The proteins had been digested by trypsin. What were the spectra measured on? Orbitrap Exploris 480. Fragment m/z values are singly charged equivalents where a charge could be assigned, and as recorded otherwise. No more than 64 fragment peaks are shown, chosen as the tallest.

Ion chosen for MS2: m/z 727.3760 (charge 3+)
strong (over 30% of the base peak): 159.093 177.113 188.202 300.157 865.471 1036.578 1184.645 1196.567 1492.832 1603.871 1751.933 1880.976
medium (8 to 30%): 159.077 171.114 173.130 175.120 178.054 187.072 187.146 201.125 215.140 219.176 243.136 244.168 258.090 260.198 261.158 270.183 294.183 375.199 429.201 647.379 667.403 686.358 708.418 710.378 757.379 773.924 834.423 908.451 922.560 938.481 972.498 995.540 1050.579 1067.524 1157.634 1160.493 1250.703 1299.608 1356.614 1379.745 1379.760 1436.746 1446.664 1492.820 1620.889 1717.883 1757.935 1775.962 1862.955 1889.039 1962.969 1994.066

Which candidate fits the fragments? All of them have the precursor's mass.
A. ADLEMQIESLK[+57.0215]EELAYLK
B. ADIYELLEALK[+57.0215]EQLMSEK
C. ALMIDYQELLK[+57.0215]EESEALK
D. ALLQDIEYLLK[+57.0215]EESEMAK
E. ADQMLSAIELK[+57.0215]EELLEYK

Option A: ADLEMQIESLK[+57.0215]EELAYLK.

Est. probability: 90%
Annotated peaks:
mz,ion
159.08,a2
187.07,b2
260.20,y2
300.16,b3
429.20,b4
865.47,y7
1050.58,y8
1250.70,y10
1379.75,y11
1492.82,y12
1603.87,y13-NH3
1620.89,y13
1751.93,y14
1862.96,y15-H2O
1880.98,y15
1994.07,y16